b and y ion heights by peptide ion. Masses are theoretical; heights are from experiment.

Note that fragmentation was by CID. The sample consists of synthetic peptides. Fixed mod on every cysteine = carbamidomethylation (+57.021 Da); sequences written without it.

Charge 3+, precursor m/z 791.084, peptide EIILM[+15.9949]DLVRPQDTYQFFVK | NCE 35
243.134 2 b2
356.218 2 b3
540.318 1 y4
550.313 3 b9++
598.839 8 b10++
636.817 19 y10++
668.377 2 y5
714.867 100 y11++
720.382 1 b12++
731.364 1 b6
764.401 34 y12++
770.906 2 b13++
820.943 11 y13++
831.440 3 y6
844.448 2 b7
852.437 1 b14++
878.457 48 y14++
916.467 2 b15++
932.488 2 y7
943.517 10 b8
951.975 58 y15++
1008.517 44 y16++
1047.515 2 y8
1063.535 1 b17++
1065.059 32 y17++
1099.618 2 b9
1113.069 1 b18++
1272.626 8 y10

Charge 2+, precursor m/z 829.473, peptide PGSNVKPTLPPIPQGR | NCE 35
356.156 5 b4
439.266 3 y8++
455.225 17 b5
457.252 12 y4
496.282 1 b10++
538.317 1 y10++
570.336 2 y5
583.320 17 b6
601.351 2 b12++
602.364 5 y11++
649.877 1 b13++
651.898 2 y12++
667.389 3 y6
680.373 8 b7
708.920 3 y13++
713.906 2 b14++
742.417 3 b15++
752.436 4 y14++
764.441 63 y7
780.946 6 y15++
781.420 3 b8
877.525 6 y8
894.504 32 b9
978.573 3 y9
991.557 2 b10
1075.626 100 y10
1201.694 12 b12
1203.721 17 y11
1298.747 10 b13
1302.789 2 y12
1426.805 1 b14
1483.827 4 b15

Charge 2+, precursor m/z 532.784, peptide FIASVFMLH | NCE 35
156.077 1 y1
261.160 32 b2
269.161 2 y2
332.197 7 b3
400.201 6 y3
419.229 5 b4
518.297 11 b5
547.270 28 y4
646.338 8 y5
665.366 2 b6
733.370 16 y6
804.407 100 y7
909.490 1 b8
917.491 1 y8

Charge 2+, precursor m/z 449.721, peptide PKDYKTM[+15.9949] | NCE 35
166.053 5 y1
226.155 31 b2
267.101 8 y2
341.182 21 b3
367.198 4 b6++
395.196 6 y3
401.194 36 y6++
504.245 4 b4
558.259 25 y4
632.340 12 b5
673.286 100 y5
733.388 2 b6
801.381 7 y6

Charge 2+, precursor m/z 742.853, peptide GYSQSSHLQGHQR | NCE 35
221.092 4 b2
303.178 20 y2
308.124 4 b3
436.183 3 b4
438.233 6 y7++
440.236 21 y3
481.749 3 y8++
494.728 2 b9++
497.258 84 y4
523.215 5 b5
525.265 12 y9++
589.295 14 y10++
591.768 3 b11++
610.247 6 b6
625.316 100 y5
632.811 80 y11++
655.797 9 b12++
714.342 13 y12++
738.401 25 y6
747.306 4 b7
860.390 53 b8
875.459 72 y7
962.492 55 y8
988.448 62 b9
1045.470 17 b10
1049.524 51 y9
1177.582 3 y10
1182.529 22 b11
1264.614 5 y11
1310.587 16 b12

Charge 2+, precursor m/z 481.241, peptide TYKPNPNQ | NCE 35
147.076 8 y1
261.119 3 y2
265.118 43 b2
358.172 46 y3
393.213 30 b3
408.206 13 b7++
430.717 7 y7++
472.215 41 y4
569.268 81 y5
604.309 41 b5
697.363 100 y6
701.362 5 b6
815.405 40 b7
860.426 1 y7

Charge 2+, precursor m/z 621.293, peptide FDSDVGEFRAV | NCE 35
189.123 1 y2
263.103 11 b2
345.224 8 y3
350.135 3 b3
389.216 7 y7++
446.730 9 y8++
465.162 12 b4
490.246 52 y9++
492.293 42 y4
527.235 11 b9++
547.759 5 y10++
562.754 17 b10++
564.230 40 b5
678.357 100 y6
750.294 12 b7
777.425 17 y7
892.452 7 y8
897.362 5 b8
979.484 20 y9
1053.464 9 b9
1094.511 2 y10
1124.501 1 b10

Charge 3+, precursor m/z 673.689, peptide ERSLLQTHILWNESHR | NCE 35
286.151 2 b2
300.179 2 b5++
312.178 2 y2
364.208 2 b6++
373.183 2 b3
399.210 12 y3
414.691 3 y6++
414.732 4 b7++
471.233 3 y7++
483.262 75 b8++
486.267 3 b4
527.775 9 y8++
528.253 12 y4
539.804 62 b9++
596.346 36 b10++
599.351 7 b5
642.295 31 y5
646.828 8 y10++
689.385 8 b11++
710.858 2 y11++
727.410 16 b6
746.407 11 b12++
767.400 5 y12++
810.928 25 b13++
823.942 3 y13++
828.375 99 y6
854.444 5 b14++
867.458 5 y14++
922.974 12 b15++
941.459 100 y7
945.508 2 y15++
965.516 18 b8
1054.543 27 y8
1078.600 3 b9
1191.684 5 b10

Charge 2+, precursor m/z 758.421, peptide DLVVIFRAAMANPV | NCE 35
215.139 11 y2
328.187 6 b3
329.182 32 y3
400.219 16 y4
415.221 3 y8++
427.255 8 b4
493.295 4 b9++
531.260 49 y5
540.339 6 b5
558.815 3 b10++
594.334 6 b11++
594.832 3 y11++
602.297 8 y6
644.366 9 y12++
651.355 18 b12++
673.334 16 y7
687.408 12 b6
699.882 50 b13++
700.908 40 y13++
829.435 3 y8
843.509 8 b7
914.546 9 b8
976.503 10 y9
985.583 100 b9
1089.587 7 y10
1116.623 52 b10
1187.661 75 b11
1188.656 41 y11
1301.703 73 b12

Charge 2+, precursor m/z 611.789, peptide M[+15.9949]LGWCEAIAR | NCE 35
175.119 3 y1
246.156 27 y2
261.127 25 b2
318.148 14 b3
359.240 18 y3
360.179 4 y6++
430.277 19 y4
453.219 3 y7++
481.729 5 y8++
504.228 20 b4
538.271 20 y9++
559.320 28 y5
664.258 7 b5
719.350 79 y6
793.301 6 b6
864.338 8 b7
905.430 32 y7
962.451 100 y8
977.422 33 b8
1048.459 8 b9
1075.535 6 y9